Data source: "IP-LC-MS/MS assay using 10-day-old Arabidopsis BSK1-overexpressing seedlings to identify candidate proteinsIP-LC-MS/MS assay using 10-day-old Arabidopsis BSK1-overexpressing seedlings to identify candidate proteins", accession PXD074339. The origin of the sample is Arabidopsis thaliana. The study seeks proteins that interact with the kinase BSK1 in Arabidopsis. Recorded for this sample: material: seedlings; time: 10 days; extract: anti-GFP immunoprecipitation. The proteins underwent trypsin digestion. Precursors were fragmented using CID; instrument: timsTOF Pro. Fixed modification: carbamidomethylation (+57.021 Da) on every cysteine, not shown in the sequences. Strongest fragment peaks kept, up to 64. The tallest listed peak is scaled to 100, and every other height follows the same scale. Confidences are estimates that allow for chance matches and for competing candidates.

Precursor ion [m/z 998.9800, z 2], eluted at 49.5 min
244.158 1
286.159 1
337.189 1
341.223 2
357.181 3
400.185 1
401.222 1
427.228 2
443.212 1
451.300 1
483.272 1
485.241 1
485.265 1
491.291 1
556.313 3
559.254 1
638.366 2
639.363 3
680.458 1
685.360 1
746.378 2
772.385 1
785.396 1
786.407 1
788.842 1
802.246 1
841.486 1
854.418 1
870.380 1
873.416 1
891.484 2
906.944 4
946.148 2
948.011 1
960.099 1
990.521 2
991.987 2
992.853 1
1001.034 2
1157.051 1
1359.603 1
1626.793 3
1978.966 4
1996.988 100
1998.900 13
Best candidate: ALADGGVTDEVMAEFDKTK
Reliability: very likely
Other contenders: none
Modified residues: none; Elemental formula: C85H137N21O32S; Error: -0.2 ppm; Neutral mass: 1995.945 Da; Stretches of unproven order: A1-L2, A3-D4, V7-T8, D9-E14, D16-K19
Fragment assignments: 1996.988 (p) | 906.944 (y17++) | 1626.793 (y15) | 638.366 (y5) | 491.291 (y4) | 485.241 (b6) | 685.360 (b8) | 785.396 (y14++)